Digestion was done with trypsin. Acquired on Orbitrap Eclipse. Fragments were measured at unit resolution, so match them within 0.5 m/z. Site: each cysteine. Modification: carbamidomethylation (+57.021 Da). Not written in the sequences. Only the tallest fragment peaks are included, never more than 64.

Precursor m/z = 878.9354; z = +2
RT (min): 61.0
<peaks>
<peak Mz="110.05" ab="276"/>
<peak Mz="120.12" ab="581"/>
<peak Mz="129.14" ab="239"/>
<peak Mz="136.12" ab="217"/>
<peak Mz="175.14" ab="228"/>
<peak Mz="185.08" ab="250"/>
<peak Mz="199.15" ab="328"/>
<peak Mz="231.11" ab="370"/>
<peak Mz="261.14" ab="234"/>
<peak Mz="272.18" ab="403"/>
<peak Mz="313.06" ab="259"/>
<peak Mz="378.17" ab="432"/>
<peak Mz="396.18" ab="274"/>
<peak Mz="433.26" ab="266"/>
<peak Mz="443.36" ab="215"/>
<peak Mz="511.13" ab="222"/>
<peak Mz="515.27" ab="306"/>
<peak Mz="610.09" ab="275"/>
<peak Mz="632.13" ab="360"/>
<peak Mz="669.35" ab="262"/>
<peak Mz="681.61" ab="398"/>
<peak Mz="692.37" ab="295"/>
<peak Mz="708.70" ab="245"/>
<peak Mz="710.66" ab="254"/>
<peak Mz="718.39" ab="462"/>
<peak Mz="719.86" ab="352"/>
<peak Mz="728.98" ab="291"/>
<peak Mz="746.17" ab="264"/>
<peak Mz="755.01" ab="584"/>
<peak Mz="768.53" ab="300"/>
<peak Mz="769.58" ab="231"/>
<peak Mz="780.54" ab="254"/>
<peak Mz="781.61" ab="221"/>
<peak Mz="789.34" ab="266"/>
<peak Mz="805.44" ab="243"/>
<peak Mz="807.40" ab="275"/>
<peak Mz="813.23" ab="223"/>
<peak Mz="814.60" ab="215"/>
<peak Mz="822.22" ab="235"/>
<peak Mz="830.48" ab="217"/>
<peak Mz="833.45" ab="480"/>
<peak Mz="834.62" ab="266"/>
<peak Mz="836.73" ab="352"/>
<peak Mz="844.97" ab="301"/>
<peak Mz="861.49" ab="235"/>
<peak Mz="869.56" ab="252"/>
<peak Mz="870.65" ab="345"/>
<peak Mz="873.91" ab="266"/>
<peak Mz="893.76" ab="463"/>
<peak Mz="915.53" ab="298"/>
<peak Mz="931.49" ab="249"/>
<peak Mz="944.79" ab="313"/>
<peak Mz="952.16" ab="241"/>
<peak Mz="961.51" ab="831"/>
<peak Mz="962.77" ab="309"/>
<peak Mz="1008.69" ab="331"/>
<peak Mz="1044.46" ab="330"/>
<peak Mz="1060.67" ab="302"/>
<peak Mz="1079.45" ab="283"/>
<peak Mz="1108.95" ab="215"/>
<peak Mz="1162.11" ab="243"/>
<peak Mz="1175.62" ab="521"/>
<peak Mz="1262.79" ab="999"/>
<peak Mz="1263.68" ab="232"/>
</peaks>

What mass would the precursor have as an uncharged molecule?
The m/z less the proton mass (1.00728), all multiplied by 2, is 1755.856 Da.

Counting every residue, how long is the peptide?
Peptide length = 15 residues.

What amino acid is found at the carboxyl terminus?
R = arginine.

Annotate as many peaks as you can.
y1 175.14 | y2 272.18 | y4 443.36 | y6 718.39 | y7 833.45 | y8 961.51 | y9 1060.67 | y10 1175.62 | y11 1262.79 | y11++ 632.13 | y12++ 681.61 | y13++ 755.01 | y14++ 805.44 | b3 396.18 | b2-H2O 231.11 | b3-H2O 378.17 | a6 669.35 | y7 isotope 834.62 | y11 isotope 1263.68

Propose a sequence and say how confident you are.
FTFVSDVKDFQGNPR
Est. probability: 99%

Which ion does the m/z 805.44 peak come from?
For m/z 805.44, the assignment is y14++: the last 14 residues (TFVSDVKDFQGNPR), charge 2+.

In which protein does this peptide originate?
DNA topoisomerase I (TGME49_234360, S8F040), residues 786 to 800.

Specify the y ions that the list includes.
y1, y2, y4, y6, y7, y8, y9, y10, y11, y12, y13 and y14.